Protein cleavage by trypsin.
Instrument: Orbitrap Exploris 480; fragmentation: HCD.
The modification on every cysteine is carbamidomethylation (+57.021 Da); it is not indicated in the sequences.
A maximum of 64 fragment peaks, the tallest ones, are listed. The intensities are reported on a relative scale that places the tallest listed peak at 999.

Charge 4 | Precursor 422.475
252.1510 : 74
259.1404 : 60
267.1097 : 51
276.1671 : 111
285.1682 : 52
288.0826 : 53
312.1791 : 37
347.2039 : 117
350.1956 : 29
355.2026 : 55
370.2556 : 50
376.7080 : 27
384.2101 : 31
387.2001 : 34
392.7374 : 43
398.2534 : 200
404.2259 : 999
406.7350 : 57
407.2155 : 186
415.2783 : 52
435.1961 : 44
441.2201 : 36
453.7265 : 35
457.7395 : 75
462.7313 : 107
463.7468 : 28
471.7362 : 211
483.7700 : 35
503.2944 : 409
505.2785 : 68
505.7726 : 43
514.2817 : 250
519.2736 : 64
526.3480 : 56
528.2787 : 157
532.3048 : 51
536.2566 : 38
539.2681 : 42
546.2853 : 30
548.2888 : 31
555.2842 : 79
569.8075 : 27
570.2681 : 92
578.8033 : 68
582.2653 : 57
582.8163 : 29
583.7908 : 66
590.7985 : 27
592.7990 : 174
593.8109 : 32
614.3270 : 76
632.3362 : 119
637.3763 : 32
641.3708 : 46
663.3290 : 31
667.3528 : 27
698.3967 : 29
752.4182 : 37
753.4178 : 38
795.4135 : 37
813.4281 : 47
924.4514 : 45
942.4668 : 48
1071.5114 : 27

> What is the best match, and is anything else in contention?
#1 RQLKDGDELEVGATR [99%]

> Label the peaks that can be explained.
252.1510 y5^2; 259.1404 y2-17; 276.1671 y2; 285.1682 b2; 288.0826 int. DGD; 347.2039 y3; 370.2556 a3; 387.2001 y4-17; 398.2534 b3; 404.2259 y4; 407.2155 b7^2; 462.7313 b8-18^2; 471.7362 b8^2; 503.2944 y5; 519.2736 b9-18^2; 526.3480 b4; 528.2787 b9^2; 583.7908 b10-18^2; 592.7990 b10^2; 614.3270 y6-18; 632.3362 y6; 641.3708 b5; 698.3967 b6; 795.4135 b7-18; 813.4281 b7; 924.4514 b8-18; 942.4668 b8
Likely co-fragmented peptide: HEPAFIEEHR, 3+, precursor 422.21. Ions: 267.1097 b2; 312.1791 y2; 435.1961 b4; 441.2201 y3; 570.2681 y4; 582.2653 b5